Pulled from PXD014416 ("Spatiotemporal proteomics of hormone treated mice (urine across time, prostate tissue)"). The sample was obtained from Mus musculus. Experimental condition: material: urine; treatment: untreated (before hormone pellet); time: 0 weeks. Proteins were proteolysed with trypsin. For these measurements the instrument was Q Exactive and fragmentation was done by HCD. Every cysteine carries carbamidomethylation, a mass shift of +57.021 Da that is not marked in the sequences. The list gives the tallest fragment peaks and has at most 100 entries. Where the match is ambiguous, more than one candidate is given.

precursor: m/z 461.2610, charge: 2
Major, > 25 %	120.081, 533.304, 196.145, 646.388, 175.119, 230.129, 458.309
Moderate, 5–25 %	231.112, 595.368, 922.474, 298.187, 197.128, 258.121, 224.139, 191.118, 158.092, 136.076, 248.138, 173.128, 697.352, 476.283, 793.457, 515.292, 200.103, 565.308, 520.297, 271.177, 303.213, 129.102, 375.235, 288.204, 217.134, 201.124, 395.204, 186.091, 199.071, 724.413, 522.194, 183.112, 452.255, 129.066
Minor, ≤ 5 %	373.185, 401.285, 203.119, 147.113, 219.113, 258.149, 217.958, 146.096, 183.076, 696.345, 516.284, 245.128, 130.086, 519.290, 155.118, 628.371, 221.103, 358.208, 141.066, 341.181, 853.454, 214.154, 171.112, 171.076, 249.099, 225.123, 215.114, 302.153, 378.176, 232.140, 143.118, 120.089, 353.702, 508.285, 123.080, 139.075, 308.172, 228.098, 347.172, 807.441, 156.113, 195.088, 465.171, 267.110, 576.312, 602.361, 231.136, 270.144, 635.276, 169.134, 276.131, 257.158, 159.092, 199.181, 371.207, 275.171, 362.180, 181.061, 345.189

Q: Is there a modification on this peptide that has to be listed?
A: No reportable modification.

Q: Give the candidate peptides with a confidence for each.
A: QFLGTSLR
Conf.: 99%

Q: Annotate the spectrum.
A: 120.08 = Imm-F, 143.12 = int(LG-28), 158.09 = y1-17, 171.11 = int(LG), 173.13 = int(SL-28), 175.12 = y1, 183.11 = int(SL-18), 201.12 = int(SL), 230.13 = y4-17^2, 248.14 = a2, 258.12 = b2-18, 258.15 = y5-18^2, 271.18 = y2-17, 276.13 = b2, 288.20 = y2, 358.21 = y3-17, 371.21 = b3-18, 375.24 = y3, 452.26 = parent-18^2, 476.28 = y4, 515.29 = y5-18, 533.30 = y5, 646.39 = y6, 793.46 = y7